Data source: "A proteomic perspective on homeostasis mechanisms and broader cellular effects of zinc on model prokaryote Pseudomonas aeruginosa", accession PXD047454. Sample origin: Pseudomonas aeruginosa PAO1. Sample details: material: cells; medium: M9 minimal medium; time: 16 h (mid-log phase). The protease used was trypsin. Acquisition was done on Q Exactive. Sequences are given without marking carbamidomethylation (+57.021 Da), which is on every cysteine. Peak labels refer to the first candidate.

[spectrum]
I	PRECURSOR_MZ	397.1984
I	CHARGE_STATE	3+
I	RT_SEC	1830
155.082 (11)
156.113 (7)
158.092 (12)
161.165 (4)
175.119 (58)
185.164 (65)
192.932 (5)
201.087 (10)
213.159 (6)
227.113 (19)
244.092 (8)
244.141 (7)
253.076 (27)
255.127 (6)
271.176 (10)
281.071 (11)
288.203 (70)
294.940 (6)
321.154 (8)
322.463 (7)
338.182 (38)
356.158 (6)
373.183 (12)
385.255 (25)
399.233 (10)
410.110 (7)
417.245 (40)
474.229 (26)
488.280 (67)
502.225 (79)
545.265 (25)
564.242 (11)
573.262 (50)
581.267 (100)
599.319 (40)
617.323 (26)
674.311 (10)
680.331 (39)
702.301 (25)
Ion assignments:
502.225 b4
288.203 y2
488.280 y4
175.119 y1
573.262 b5
599.319 y5-18
417.245 y3
474.229 a4
617.323 y5
545.265 a5
702.301 b6
227.113 b2-17
158.092 y1-17
373.183 b3
674.311 a6
399.233 y3-18
271.176 y2-17
201.087 internal-EA
244.141 b2
356.158 b3-17
Putative peptide: SREEAEAELR (confidence 99%)
Elemental formula: C47H80N16O20 | Calculated mass: 1188.5735 Da | Mass error: -0.1 ppm | Organism: Pseudomonas aeruginosa | Measured neutral mass: 1188.573 Da | Residues the ladder does not order: S1-R2